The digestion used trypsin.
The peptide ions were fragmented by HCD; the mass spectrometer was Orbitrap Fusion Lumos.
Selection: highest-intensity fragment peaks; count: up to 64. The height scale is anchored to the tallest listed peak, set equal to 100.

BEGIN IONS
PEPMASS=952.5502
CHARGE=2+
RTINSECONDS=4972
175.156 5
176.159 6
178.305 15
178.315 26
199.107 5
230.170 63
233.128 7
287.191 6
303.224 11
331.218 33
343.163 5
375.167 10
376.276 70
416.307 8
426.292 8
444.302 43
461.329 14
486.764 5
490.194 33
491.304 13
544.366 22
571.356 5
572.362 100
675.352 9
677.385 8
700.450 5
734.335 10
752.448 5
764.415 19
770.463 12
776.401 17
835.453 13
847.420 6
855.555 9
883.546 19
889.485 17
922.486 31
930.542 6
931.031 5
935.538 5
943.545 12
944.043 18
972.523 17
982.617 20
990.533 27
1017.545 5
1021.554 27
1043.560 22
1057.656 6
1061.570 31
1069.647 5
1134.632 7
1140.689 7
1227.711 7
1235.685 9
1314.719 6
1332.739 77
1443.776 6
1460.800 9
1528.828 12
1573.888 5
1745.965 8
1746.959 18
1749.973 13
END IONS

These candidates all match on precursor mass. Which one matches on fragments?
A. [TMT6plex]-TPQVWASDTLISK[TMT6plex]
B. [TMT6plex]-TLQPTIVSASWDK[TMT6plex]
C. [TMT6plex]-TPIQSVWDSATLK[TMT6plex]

[TMT6plex]-TLQPTIVSASWDK[TMT6plex], choice B. b and y ions matched: 4 for A, 22 for B and 5 for C.

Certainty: secure, 99%
Fragment matches: 199.107 is int. PT, 230.170 is tag ion, 303.224 is a1, 331.218 is b1, 376.276 is y1, 416.307 is a2, 426.292 is b2-H2O, 444.302 is b2, 491.304 is y2, 544.366 is a3, 572.362 is b3, 677.385 is y3, 752.448 is b5-H2O, 764.415 is y4, 770.463 is b5, 835.453 is y5, 855.555 is a6, 883.546 is b6, 922.486 is y6, 943.545 is p-H2O^2+, 944.043 is p-NH3^2+, 982.617 is b7, 1021.554 is y7, 1069.647 is b8, 1134.632 is y8, 1140.689 is b9, 1227.711 is b10, 1235.685 is y9, 1314.719 is y10-H2O, 1332.739 is y10, 1443.776 is y11-NH3, 1460.800 is y11, 1528.828 is b12, 1573.888 is y12